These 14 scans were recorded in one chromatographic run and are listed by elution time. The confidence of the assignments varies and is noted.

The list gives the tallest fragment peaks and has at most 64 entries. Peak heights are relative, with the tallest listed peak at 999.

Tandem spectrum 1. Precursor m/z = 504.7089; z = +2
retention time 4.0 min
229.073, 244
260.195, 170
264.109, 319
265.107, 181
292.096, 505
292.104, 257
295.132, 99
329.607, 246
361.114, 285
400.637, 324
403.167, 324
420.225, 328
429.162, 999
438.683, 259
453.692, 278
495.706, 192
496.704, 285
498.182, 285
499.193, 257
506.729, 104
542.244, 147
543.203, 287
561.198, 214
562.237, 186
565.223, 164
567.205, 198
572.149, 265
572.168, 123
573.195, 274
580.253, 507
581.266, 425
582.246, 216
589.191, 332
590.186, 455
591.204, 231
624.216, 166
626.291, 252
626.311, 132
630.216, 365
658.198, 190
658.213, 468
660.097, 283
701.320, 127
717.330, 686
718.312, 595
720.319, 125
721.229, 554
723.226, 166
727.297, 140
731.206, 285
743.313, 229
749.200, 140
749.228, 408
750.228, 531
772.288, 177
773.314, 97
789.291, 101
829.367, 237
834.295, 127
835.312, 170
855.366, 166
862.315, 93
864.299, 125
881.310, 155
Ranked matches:
* D[Dehydrated]GHHC[Carbamidomethyl]C[Carbamidomethyl]LK (85%)
* none of these (15%)
Mods: dehydration on D1, carbamidomethylation on C5 and carbamidomethylation on C6
Theoretical neutral mass: 1007.4066 Da
Protein: Four and a half LIM domains protein 1 (FHL1, Q13642)
Measured neutral mass: 1007.403 Da
Order not shown by the fragments: D1-H3
Interpreted peaks: 260.195 y_2 | 420.225 y_3 | 580.253 y_4 | 717.330 y_5 | 292.104 b_3 | 429.162 b_4 | 589.191 b_5 | 749.228 b_6 | 862.315 b_7 | 731.206 b_6-H2O | 264.109 a_3 | 561.198 a_5 | 721.229 a_6 | 495.706 precursor-H2O++

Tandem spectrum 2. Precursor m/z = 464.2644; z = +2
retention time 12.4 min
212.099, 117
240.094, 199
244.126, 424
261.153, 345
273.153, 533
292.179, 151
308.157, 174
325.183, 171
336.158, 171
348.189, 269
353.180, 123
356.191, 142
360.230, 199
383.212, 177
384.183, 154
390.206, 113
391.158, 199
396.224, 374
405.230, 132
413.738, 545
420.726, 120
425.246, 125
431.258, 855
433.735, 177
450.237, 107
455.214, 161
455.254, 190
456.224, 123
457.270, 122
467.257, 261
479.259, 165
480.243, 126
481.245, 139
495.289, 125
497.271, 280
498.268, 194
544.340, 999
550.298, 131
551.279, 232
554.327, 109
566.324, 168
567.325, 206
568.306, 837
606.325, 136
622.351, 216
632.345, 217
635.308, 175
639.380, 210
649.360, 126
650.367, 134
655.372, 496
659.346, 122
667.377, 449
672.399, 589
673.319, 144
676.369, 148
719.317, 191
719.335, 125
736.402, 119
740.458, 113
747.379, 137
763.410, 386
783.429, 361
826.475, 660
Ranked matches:
* TAT[Dehydrated]QLAVNK (75%)
* T[Dehydrated]ATQLAVNK (10%)
Too few site-determining ions to place the modification firmly.
Protein: T-complex protein 1 subunit eta (CCT7, Q99832)
Measured neutral mass: 926.514 Da
Interpreted peaks (top candidate): 261.153 y_2 | 360.230 y_3 | 431.258 y_4 | 544.340 y_5 | 672.399 y_6 | 826.475 y_8 | 413.738 y_8++ | 384.183 b_4 | 497.271 b_5 | 568.306 b_6 | 667.377 b_7 | 244.126 y_2-NH3 | 655.372 y_6-NH3 | 405.230 y_8-NH3++ | 479.259 b_5-H2O | 480.243 b_5-NH3 | 550.298 b_6-H2O | 551.279 b_6-NH3 | 649.360 b_7-H2O | 763.410 b_8-H2O | 356.191 a_4 | 639.380 a_7 | 455.254 precursor-H2O++ | 212.099 int(T[Dehydrated]Q) | 325.183 int(T[Dehydrated]QL) | 396.224 int(AT[Dehydrated]QL)

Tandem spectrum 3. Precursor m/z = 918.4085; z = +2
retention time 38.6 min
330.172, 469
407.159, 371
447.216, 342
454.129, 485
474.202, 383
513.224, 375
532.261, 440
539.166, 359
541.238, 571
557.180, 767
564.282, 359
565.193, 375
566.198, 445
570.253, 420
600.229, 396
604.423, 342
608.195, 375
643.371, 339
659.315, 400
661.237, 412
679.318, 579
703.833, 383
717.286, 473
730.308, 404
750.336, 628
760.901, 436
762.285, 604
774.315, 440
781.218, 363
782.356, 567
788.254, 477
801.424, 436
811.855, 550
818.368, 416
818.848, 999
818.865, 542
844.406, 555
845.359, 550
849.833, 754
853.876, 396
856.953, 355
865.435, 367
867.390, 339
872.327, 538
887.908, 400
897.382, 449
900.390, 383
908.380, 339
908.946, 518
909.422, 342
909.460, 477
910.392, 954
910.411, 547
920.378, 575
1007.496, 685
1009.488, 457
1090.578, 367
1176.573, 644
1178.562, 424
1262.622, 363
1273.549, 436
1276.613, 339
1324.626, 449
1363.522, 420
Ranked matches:
* EANN[Deamidated]GSSPAGSLADAMSQK (90%)
* EAN[Deamidated]NGSSPAGSLADAMSQK (5%)
Too few site-determining ions to place the modification firmly.
Mods: deamidation on N4
Theoretical neutral mass: 1834.8003 Da
Protein: Signal transducer and activator of transcription 5B (STAT5B, P51692)
Measured neutral mass: 1834.802 Da
Order not shown by the fragments: N3-N4, G5-S6, P8-A9, G10-L12, A15-K19
Interpreted peaks (top candidate): 564.282 y_5 | 679.318 y_6 | 750.336 y_7 | 1007.496 y_10 | 1262.622 y_13 | 703.833 y_15++ | 818.368 y_17++ | 853.876 y_18++ | 661.237 b_7 | 845.359 y_18-NH3++ | 557.180 b_6-NH3 | 818.865 y_17++ isotope

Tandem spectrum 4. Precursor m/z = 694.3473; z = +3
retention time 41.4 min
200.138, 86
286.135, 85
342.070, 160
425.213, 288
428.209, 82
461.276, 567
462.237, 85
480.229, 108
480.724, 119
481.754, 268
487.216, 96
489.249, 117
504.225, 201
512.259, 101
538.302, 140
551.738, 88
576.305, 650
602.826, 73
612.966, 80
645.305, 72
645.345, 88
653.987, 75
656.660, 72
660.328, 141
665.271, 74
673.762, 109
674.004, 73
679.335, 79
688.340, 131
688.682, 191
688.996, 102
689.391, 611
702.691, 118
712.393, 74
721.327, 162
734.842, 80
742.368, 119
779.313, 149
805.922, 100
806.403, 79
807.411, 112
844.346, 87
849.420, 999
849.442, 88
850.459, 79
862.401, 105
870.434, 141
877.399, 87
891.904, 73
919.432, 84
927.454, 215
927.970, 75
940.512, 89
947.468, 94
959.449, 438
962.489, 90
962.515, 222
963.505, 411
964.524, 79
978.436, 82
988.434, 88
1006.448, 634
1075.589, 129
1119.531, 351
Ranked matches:
* NLNEKDYELLC[Carbamidomethyl]LDGTRK (90%)
Mods: carbamidomethylation on C11
Theoretical neutral mass: 2080.0259 Da
Measured neutral mass: 2080.020 Da
Order not shown by the fragments: N1-L2, K5-Y7, G14-K17
Interpreted peaks: 461.276 y_4 | 576.305 y_5 | 689.391 y_6 | 849.420 y_7 | 425.213 y_7++ | 962.515 y_8 | 481.754 y_8++ | 1075.589 y_9 | 538.302 y_9++ | 602.826 y_10++ | 805.922 y_13++ | 870.434 y_14++ | 927.454 y_15++ | 877.399 b_7 | 1006.448 b_8 | 1119.531 b_9 | 988.434 b_8-H2O | 959.449 b_16-NH3++ | 200.138 a_2 | 688.340 precursor-H2O+++ | 688.682 precursor-NH3+++ | 487.216 int(NEKD)

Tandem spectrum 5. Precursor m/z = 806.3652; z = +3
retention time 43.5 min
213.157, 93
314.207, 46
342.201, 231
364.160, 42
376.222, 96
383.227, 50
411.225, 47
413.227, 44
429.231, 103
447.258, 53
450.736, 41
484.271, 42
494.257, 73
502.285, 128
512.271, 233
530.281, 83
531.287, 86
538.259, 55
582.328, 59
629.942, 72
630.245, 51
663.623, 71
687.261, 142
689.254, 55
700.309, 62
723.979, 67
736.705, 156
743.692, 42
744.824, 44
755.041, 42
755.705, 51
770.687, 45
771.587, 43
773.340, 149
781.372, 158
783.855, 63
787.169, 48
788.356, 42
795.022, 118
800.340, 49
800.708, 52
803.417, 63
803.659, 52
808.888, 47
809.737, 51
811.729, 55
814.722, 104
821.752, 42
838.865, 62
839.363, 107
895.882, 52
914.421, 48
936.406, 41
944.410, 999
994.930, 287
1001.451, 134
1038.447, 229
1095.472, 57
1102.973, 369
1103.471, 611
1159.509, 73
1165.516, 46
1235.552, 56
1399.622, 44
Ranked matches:
* VLESTPNN[Deamidated]GYLYHQIGC[Carbamidomethyl]C[Carbamidomethyl]YK (90%)
* VLESTPNNGYLYHQ[Deamidated]IGC[Carbamidomethyl]C[Carbamidomethyl]YK (5%)
Too few site-determining ions to place the modification firmly.
Mods: deamidation on N8, carbamidomethylation on C17 and carbamidomethylation on C18
Theoretical neutral mass: 2416.0828 Da
Protein: Interferon-induced protein with tetratricopeptide repeats 3 (IFIT3, O14879)
Measured neutral mass: 2416.074 Da
Order not shown by the fragments: N8-Q14, G16-K20
Interpreted peaks (top candidate): 687.261 y_5 | 800.340 y_6 | 838.865 y_13++ | 895.882 y_14++ | 944.410 y_15++ | 994.930 y_16++ | 1038.447 y_17++ | 1102.973 y_18++ | 1159.509 y_19++ | 773.340 y_19+++ | 213.157 b_2 | 342.201 b_3 | 429.231 b_4 | 530.281 b_5 | 411.225 b_4-H2O | 512.271 b_5-H2O | 839.363 b_8-NH3 | 314.207 a_3 | 502.285 a_5 | 1103.471 y_18++ isotope

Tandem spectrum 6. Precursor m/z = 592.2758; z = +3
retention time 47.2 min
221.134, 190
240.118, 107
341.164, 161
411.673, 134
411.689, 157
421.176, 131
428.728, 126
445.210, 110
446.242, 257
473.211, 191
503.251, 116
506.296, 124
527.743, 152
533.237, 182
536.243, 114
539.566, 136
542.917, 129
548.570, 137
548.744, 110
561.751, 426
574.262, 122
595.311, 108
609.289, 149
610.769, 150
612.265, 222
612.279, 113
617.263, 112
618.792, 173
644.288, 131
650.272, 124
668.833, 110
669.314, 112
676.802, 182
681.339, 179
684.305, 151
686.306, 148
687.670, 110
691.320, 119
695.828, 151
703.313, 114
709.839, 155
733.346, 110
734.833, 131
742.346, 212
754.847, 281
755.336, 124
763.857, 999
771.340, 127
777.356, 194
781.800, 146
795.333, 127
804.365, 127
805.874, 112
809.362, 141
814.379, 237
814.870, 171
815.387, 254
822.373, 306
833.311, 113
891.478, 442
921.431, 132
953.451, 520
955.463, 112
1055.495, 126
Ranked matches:
* FTFTSHTPGEHQIC[Carbamidomethyl]L (75%)
* none of these (25%)
Measured neutral mass: 1773.806 Da
Interpreted peaks: 953.451 y_8 | 527.743 y_9++ | 763.857 y_13++ | 814.379 y_14++ | 822.373 b_7 | 411.689 b_7++ | 742.346 b_13++ | 754.847 y_13-H2O++ | 755.336 y_13-NH3++ | 805.874 y_14-NH3++ | 703.313 b_6-H2O | 804.365 b_7-H2O | 676.802 b_12-H2O++ | 733.346 b_13-H2O++ | 473.211 int(FTSH)

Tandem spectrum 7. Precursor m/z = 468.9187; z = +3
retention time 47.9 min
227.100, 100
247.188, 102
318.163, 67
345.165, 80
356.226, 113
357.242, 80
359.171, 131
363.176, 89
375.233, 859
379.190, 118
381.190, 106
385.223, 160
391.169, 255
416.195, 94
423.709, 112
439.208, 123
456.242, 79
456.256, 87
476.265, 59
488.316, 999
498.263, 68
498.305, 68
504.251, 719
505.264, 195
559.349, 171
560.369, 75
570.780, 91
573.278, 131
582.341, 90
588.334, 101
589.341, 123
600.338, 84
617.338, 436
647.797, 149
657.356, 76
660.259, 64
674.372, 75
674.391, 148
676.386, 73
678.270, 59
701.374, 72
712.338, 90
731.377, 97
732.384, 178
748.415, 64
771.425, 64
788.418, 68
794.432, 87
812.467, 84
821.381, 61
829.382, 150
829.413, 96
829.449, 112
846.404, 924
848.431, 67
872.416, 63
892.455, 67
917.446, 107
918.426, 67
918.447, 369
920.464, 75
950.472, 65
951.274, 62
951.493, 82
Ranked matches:
* [Glu->pyro-Glu]-EAAHLLNDALSIR (65%)
* none of these (35%)
Measured neutral mass: 1403.734 Da
Interpreted peaks: 375.233 y_3 | 488.316 y_4 | 559.349 y_5 | 674.391 y_6 | 788.418 y_7 | 391.169 b_4 | 504.251 b_5 | 617.338 b_6 | 731.377 b_7 | 846.404 b_8 | 423.709 b_8++ | 917.446 b_9 | 657.356 y_6-NH3 | 829.382 b_8-NH3 | 363.176 a_4 | 589.341 a_6 | 456.242 int(LLND)

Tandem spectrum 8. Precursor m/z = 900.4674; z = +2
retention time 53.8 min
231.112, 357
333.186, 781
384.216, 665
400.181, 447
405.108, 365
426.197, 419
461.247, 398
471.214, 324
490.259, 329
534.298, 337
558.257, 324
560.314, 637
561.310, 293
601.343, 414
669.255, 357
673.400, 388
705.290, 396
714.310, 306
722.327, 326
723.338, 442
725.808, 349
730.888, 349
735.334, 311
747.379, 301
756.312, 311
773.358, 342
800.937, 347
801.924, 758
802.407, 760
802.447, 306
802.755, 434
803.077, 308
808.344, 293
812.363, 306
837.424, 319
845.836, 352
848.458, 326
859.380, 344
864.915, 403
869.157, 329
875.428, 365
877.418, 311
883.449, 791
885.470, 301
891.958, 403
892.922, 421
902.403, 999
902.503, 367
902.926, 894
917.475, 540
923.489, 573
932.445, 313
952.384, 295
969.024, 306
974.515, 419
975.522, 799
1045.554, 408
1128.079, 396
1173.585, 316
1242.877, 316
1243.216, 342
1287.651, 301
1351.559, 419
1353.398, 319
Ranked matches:
* EAAAGLNQAATELVQASR (99%)
Mods: none
Theoretical neutral mass: 1798.9173 Da
Protein: Talin-1 (TLN1, Q9Y490)
Measured neutral mass: 1798.920 Da
Order not shown by the fragments: E1-G5, N7-Q8, A10-T11, A16-R18
Interpreted peaks: 333.186 y_3 | 461.247 y_4 | 560.314 y_5 | 673.400 y_6 | 802.447 y_7 | 974.515 y_9 | 1045.554 y_10 | 1287.651 y_12 | 400.181 b_5 | 885.470 y_8-H2O | 891.958 precursor-NH3++

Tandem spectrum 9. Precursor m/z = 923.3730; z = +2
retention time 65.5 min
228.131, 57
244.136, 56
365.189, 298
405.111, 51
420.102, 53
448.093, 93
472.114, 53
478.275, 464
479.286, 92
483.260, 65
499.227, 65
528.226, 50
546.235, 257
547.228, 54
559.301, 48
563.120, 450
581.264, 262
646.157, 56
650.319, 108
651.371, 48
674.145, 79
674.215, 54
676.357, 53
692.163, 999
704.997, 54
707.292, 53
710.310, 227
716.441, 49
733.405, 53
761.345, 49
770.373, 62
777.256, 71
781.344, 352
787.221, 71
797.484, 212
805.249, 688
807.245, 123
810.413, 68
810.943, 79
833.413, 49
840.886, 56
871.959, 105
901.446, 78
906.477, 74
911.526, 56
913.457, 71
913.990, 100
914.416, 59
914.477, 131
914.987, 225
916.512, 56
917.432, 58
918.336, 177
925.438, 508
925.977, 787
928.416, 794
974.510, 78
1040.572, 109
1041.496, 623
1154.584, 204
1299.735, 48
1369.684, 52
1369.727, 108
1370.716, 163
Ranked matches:
* C[Pyro-carbamidomethyl]SGC[Carbamidomethyl]DEIIFAEDYQR (70%)
* none of these (30%)
Measured neutral mass: 1844.731 Da
Interpreted peaks: 581.264 y_4 | 710.310 y_5 | 781.344 y_6 | 928.416 y_7 | 1041.496 y_8 | 1154.584 y_9 | 448.093 b_4 | 563.120 b_5 | 692.163 b_6 | 805.249 b_7 | 918.336 b_8 | 674.145 b_6-H2O | 420.102 a_4 | 777.256 a_7

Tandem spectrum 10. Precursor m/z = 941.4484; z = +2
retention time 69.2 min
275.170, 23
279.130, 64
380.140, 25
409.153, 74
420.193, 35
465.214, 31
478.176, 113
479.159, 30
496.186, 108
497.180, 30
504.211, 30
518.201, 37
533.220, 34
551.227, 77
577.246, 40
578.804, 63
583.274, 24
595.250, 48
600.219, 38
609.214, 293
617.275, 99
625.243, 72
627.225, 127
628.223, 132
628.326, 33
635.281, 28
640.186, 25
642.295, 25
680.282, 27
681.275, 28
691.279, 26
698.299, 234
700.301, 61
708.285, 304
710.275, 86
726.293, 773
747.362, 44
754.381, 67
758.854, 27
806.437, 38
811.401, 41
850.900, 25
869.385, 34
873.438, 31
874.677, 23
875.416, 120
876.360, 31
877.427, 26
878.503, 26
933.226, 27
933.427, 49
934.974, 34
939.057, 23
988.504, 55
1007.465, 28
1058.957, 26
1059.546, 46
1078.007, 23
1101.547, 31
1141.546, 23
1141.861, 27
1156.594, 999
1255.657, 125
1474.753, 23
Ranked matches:
* TC[Carbamidomethyl]FSMVPALQQELDSR (99%)
Mods: carbamidomethylation on C2
Theoretical neutral mass: 1880.8761 Da
Protein: Isochorismatase domain-containing protein 2 (ISOC2, Q96AB3)
Measured neutral mass: 1880.882 Da
Order not shown by the fragments: T1-F3, Q11-R16
Interpreted peaks: 747.362 y_6 | 875.416 y_7 | 988.504 y_8 | 1059.546 y_9 | 1156.594 y_10 | 578.804 y_10++ | 1255.657 y_11 | 409.153 b_3 | 496.186 b_4 | 627.225 b_5 | 726.293 b_6 | 1007.465 b_9 | 478.176 b_4-H2O | 609.214 b_5-H2O | 708.285 b_6-H2O | 698.299 a_6 | 465.214 int(FSMV)

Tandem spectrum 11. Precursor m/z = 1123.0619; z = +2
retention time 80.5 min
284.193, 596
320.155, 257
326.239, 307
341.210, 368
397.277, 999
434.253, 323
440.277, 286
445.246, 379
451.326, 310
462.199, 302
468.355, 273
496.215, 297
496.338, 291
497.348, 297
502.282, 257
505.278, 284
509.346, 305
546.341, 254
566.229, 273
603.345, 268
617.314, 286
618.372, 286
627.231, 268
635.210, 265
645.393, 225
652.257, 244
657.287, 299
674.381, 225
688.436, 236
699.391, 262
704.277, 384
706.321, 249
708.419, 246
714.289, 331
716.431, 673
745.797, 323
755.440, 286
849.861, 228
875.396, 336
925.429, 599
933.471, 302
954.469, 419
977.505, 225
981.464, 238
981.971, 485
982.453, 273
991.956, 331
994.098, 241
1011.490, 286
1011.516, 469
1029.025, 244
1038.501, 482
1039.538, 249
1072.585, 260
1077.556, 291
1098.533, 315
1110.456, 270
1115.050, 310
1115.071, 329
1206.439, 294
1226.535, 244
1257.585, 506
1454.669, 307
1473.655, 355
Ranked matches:
* AVLLVGYGTDSASGMDYWIVK (60%)
* none of these (40%)
Measured neutral mass: 2244.109 Da
Interpreted peaks: 708.419 y_5 | 954.469 y_7 | 1011.490 y_8 | 1098.533 y_9 | 875.396 y_16++ | 981.464 y_18++ | 284.193 b_3 | 397.277 b_4 | 716.431 b_7 | 1454.669 y_13-H2O | 1029.025 y_19-H2O++ | 755.440 b_8-H2O | 688.436 a_7 | 981.971 y_18++ isotope

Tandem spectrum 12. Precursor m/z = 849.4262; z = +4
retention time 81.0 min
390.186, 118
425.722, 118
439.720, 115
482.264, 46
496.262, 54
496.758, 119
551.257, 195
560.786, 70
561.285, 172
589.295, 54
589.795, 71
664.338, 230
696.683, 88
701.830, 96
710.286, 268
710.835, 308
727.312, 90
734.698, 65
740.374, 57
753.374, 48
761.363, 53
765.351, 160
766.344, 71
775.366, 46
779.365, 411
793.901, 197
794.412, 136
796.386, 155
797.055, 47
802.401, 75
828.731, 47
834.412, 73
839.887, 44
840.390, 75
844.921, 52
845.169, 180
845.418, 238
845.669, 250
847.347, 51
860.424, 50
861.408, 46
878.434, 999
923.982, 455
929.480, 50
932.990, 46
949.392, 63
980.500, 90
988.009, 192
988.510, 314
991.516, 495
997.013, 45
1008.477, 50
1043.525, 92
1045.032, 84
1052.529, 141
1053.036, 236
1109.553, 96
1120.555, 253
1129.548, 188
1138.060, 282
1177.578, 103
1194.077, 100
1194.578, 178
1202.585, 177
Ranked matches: not identified
Measured neutral mass: 3393.676 Da

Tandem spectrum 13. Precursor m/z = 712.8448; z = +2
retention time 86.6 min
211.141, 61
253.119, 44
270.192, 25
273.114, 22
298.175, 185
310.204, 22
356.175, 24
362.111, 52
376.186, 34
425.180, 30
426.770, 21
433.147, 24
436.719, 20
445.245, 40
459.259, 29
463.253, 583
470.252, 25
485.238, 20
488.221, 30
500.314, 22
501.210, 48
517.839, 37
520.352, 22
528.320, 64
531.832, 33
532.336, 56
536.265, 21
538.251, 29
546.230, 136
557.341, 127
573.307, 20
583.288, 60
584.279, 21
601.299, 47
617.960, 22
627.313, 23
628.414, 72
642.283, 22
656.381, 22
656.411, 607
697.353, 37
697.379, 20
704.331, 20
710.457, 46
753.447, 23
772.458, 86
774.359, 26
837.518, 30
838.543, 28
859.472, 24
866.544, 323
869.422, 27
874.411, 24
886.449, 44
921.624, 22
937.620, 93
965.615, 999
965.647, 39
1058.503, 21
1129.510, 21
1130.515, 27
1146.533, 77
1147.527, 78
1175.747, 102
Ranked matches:
* EMLNLLC[Carbamidomethyl]SNALF (65%)
* none of these (35%)
Measured neutral mass: 1423.675 Da
Interpreted peaks: 488.221 b_4 | 601.299 b_5 | 874.411 b_7 | 1146.533 b_10 | 583.288 b_5-H2O | 584.279 b_5-NH3 | 697.353 b_6-NH3 | 1129.510 b_10-NH3 | 573.307 a_5 | 704.331 precursor-NH3++ | 1130.515 b_10-NH3 isotope | 1147.527 b_10 isotope

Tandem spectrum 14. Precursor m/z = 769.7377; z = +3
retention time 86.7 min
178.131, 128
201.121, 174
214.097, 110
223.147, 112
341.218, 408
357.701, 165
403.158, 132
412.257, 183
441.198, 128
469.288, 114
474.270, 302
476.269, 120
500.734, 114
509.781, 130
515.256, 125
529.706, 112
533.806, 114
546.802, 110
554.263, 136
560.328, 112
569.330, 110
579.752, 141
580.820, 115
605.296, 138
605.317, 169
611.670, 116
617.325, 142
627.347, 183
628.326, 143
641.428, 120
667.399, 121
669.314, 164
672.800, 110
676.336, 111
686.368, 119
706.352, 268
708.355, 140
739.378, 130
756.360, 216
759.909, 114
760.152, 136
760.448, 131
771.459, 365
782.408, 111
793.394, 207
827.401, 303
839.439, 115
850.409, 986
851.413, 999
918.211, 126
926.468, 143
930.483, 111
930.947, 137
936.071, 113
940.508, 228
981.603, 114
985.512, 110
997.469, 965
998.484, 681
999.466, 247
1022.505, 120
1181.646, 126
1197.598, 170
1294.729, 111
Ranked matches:
* AGVLAVGVGDTVASIFGSTMGEIR (90%)
Mods: none
Theoretical neutral mass: 2306.1940 Da
Protein: Dolichol kinase (DOLK, Q9UPQ8)
Measured neutral mass: 2306.191 Da
Order not shown by the fragments: A1-L4, V6-T11, V12-A13, S14-I15, G21-R24
Interpreted peaks: 474.270 y_4 | 605.317 y_5 | 706.352 y_6 | 793.394 y_7 | 850.409 y_8 | 997.469 y_9 | 1197.598 y_11 | 341.218 b_4 | 412.257 b_5 | 940.508 b_11 | 851.413 y_8 isotope

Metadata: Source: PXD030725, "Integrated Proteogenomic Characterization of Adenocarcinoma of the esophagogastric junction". In terms of species, the sample is from Homo sapiens. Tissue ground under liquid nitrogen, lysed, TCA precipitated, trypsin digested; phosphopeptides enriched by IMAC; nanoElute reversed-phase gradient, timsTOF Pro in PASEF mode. The enzyme used for digestion was trypsin.